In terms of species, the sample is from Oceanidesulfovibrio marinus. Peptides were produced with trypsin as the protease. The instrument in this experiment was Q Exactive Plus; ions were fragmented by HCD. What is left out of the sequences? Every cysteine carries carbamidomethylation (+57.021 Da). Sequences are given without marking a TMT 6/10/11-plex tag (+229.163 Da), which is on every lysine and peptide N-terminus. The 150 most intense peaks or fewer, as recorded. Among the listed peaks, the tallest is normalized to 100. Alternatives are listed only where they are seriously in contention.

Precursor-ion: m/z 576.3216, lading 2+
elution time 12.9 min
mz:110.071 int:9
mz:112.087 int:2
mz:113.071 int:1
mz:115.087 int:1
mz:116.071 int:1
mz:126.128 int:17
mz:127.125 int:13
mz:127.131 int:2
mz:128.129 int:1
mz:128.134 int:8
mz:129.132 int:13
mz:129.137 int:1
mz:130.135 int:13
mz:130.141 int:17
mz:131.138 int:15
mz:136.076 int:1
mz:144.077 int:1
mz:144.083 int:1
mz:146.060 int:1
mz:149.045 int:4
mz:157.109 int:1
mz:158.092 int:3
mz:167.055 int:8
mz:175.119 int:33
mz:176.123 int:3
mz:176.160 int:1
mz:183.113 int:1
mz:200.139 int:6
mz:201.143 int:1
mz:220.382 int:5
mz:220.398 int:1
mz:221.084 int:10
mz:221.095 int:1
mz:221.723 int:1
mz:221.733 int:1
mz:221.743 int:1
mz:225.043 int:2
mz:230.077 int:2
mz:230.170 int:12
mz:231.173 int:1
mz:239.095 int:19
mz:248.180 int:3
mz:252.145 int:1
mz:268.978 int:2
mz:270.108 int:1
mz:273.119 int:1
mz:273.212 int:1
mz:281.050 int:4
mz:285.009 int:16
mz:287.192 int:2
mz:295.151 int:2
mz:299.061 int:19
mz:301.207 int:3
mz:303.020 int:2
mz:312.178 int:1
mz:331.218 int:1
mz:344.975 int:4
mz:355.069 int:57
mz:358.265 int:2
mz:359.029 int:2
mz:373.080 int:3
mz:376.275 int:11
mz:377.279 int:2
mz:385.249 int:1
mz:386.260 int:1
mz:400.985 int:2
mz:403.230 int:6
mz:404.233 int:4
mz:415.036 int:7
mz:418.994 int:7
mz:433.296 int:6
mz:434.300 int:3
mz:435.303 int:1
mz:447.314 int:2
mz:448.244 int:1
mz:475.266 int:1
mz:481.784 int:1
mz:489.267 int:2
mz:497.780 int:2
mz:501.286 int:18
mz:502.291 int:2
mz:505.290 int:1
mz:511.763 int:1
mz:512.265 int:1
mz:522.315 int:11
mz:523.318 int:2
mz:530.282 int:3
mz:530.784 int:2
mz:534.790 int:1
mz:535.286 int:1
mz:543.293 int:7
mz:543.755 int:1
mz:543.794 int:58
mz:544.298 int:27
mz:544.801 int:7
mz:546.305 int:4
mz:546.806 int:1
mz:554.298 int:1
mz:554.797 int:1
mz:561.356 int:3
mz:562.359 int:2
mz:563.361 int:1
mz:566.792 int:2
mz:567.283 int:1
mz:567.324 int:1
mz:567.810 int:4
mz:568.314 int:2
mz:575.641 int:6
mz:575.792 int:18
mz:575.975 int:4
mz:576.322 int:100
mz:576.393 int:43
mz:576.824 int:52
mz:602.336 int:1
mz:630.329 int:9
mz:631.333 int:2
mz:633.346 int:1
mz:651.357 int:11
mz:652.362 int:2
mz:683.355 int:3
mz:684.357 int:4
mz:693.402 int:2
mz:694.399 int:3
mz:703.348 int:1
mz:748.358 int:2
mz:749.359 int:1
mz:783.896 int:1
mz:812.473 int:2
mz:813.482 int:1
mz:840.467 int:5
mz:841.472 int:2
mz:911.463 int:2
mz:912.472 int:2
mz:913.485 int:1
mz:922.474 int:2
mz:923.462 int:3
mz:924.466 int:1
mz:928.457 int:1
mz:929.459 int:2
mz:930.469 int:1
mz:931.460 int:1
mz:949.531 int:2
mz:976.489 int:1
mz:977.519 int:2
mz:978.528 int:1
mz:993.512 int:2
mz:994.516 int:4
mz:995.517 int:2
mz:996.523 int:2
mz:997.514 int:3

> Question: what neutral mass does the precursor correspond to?
Applying (m/z − 1.00728) × 2 yields 1150.629 Da.

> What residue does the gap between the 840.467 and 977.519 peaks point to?
The gap is 137.052, which matches histidine (H), residue mass 137.059.

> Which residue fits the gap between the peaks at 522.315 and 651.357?
Observed difference: 129.042. Matching residue: glutamate (E). Residue mass: 129.043.

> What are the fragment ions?
175.119 = y1; 312.178 = y2; 522.315 = y4; 651.357 = y5; 287.192 = b1; 386.260 = b2; 501.286 = b3; 630.329 = b4; 840.467 = b6; 977.519 = b7; 489.267 = b7++; 157.109 = y1-H2O; 158.092 = y1-NH3; 295.151 = y2-NH3; 505.290 = y4-NH3; 633.346 = y5-H2O; 358.265 = a2; 602.336 = a4; 812.473 = a6; 949.531 = a7; 567.810 = precursor-NH3++; 576.322 = precursor++; 110.071 = imm. H; 112.087 = imm. R-NH3; 230.170 = cleaved tag; 126.128 = reporter; 127.125 = reporter; 127.131 = reporter; 128.129 = reporter; 128.134 = reporter; 129.132 = reporter; 129.137 = reporter; 130.135 = reporter; 130.141 = reporter; 131.138 = reporter; 176.123 = y1 M+1; 231.173 = cleaved tag M+1; 502.291 = b3 M+1; 523.318 = y4 M+1; 568.314 = precursor-NH3++ M+1; 576.824 = precursor++ M+1; 631.333 = b4 M+1; 652.362 = y5 M+1; 813.482 = a6 M+1; 841.472 = b6 M+1; 978.528 = b7 M+1

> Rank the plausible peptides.
1) GVDEPLHR: 99%